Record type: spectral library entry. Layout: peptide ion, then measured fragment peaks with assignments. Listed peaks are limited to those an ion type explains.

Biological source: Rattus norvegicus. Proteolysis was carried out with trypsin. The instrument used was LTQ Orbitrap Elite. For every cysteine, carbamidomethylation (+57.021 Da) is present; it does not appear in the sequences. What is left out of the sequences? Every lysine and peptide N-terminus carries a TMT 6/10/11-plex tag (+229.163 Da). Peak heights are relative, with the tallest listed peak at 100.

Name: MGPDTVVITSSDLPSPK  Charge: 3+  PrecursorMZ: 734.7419
157.097	9	internal-PS-28
171.077	4	internal-TS-18
185.092	12	internal-PS
189.087	7	internal-TS
215.139	13	internal-IT
230.170	37	cleaved tag
237.168	7	y2(2+)
329.211	10	y4(2+)
376.276	25	y1
391.146	9	internal-TSSD
418.232	4	b2
473.328	94	y2
542.349	9	y3-18
560.361	23	y3
630.311	16	b4
657.413	100	y4
713.350	12	b5-18
731.360	41	b5
770.501	8	y5
802.433	12	a6
830.428	74	b6
885.524	5	y6
929.497	66	b7
972.558	4	y7
1014.585	4	a8
1042.581	24	b8
1059.589	4	y8
1143.618	7	b9
1160.643	4	y9
1432.716	9	b12
Confidence in the match: 0.99

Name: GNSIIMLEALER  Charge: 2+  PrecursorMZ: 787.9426
102.056	10	imm(E)
104.053	19	imm(M)
158.093	13	y1-17
175.119	100	y1
230.170	88	cleaved tag
243.134	20	internal-LE
245.132	12	internal-IM
287.135	24	y2-17
287.192	13	b1
304.162	19	y2
314.172	17	internal-LEA
373.240	13	a2
374.175	17	internal-MLE
400.219	12	y3-17
401.235	26	b2
460.271	17	a3
488.280	38	y4
573.358	29	a4
601.350	66	b4
617.324	10	y5
714.435	87	b5
778.934	13	prec-18(2+)
779.429	25	prec-17(2+)
845.476	82	b6
861.448	28	y7
958.561	33	b7
974.529	29	y8
1087.608	44	b8
1158.641	29	b9
1174.658	9	y10
1175.663	11	y10 13C
1288.699	17	y11
Confidence in the match: 0.99